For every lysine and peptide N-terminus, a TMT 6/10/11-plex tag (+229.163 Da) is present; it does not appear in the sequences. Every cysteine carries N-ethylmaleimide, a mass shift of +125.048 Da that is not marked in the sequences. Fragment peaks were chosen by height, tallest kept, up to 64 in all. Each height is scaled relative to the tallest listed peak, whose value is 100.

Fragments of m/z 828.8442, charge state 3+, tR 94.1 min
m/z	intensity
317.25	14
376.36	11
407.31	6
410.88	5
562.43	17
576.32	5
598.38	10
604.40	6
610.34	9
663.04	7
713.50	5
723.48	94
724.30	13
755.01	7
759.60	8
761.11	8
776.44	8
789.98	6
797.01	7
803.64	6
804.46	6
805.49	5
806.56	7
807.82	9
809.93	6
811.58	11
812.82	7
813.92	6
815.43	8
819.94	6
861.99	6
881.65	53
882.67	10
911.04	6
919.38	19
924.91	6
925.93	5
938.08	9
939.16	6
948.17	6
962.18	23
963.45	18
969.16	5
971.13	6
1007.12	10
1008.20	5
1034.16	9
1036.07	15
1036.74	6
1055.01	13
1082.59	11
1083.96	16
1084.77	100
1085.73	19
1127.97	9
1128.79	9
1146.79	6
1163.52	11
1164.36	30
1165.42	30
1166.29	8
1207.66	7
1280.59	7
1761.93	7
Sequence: SPPVIPVLQEIYKGEK (confident)
Modifications: only the fixed ones
Precursor mass error: +5.5 ppm
Bonds covered: 9 of 15
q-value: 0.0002
From protein: Terminal uridylyltransferase 7 (Tut7, Q5BLK4)
Organism: Mus musculus
Neutral mass: 2483.511 Da
Residues whose order the peaks leave open: P3-V4, P6-Q9, Y12-K13, G14-E15
Identified fragments:
317.25	14	b1+
376.36	11	y1+
407.31	6	none
410.88	5	none
562.43	17	y3+
576.32	5	none
598.38	10	y6++
604.40	6	none
610.34	9	b4+
663.04	7	y7++
713.50	5	none
723.48	94	b5+
724.30	13	b5+ isotope
755.01	7	none
759.60	8	none
761.11	8	none
776.44	8	none
789.98	6	none
797.01	7	none
803.64	6	none
804.46	6	none
805.49	5	none
806.56	7	none
807.82	9	none
809.93	6	none
811.58	11	none
812.82	7	none
813.92	6	none
815.43	8	none
819.94	6	none
861.99	6	none
881.65	53	y11++
882.67	10	none
911.04	6	none
919.38	19	b7+ or y4+
924.91	6	none
925.93	5	none
938.08	9	y12++
939.16	6	none
948.17	6	none
962.18	23	b13++
963.45	18	none
969.16	5	none
971.13	6	none
1007.12	10	none
1008.20	5	none
1034.16	9	none
1036.07	15	y14++
1036.74	6	none
1055.01	13	b15++
1082.59	11	y5+
1083.96	16	none
1084.77	100	y15++
1085.73	19	none
1127.97	9	none
1128.79	9	none
1146.79	6	none
1163.52	11	none
1164.36	30	none
1165.42	30	none
1166.29	8	none
1207.66	7	none
1280.59	7	none
1761.93	7	y11+

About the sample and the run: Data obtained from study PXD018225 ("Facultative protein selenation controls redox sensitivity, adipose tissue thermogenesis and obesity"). The specimen is from Mus musculus. enzyme=trypsin. Instrument: LTQ Orbitrap Velos, CID. Fragments were measured at unit resolution, so match them within 0.5 m/z.